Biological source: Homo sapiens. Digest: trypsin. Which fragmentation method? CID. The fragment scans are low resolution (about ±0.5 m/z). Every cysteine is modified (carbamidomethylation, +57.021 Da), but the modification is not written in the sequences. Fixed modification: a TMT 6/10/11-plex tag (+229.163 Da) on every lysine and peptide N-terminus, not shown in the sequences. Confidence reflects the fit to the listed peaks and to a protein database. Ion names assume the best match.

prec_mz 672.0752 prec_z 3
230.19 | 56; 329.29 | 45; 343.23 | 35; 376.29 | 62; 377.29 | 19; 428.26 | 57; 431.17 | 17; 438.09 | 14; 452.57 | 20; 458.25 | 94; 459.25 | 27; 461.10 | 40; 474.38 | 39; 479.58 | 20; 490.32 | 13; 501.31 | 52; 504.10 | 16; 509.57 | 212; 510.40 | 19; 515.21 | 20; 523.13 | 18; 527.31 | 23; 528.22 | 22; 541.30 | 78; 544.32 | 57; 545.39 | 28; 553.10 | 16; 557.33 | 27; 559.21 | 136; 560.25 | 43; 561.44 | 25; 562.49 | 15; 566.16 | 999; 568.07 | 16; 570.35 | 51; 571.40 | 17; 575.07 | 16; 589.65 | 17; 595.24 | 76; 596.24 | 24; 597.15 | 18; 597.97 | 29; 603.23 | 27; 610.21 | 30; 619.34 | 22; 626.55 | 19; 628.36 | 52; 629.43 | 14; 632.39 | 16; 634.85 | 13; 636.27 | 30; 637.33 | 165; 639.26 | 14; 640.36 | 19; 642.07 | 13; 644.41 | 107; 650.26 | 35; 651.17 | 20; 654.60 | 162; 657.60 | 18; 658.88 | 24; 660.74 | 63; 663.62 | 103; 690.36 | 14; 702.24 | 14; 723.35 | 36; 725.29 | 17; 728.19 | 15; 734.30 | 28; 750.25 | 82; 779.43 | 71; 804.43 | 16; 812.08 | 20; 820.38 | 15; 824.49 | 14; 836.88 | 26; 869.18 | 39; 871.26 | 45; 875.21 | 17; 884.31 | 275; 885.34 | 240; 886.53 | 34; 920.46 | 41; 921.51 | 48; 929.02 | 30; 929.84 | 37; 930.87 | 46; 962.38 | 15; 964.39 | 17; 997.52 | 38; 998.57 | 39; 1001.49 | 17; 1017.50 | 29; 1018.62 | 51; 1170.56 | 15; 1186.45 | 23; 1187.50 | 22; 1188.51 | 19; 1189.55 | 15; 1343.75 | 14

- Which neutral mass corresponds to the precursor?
  2013.204 Da, calculated as (m/z − 1.00728) × 3.

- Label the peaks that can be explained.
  {"y1 +K": 376.29, "y3 +PP": 570.35, "y7^2+": 509.57, "y8^2+ +I": 566.16, "b1 +L": 343.23, "b2 +D": 458.25, "b3 +T": 559.21, "b6 +IPD": 884.31, "b7 +I": 997.52, "b3-H2O": 541.30, "a4": 644.41, "y1 13C": 377.29, "b2 13C": 459.25, "b3 13C": 560.25, "y3 13C": 571.40}

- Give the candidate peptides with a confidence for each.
  LDTIPDIPPPRPPK
Probability: 99%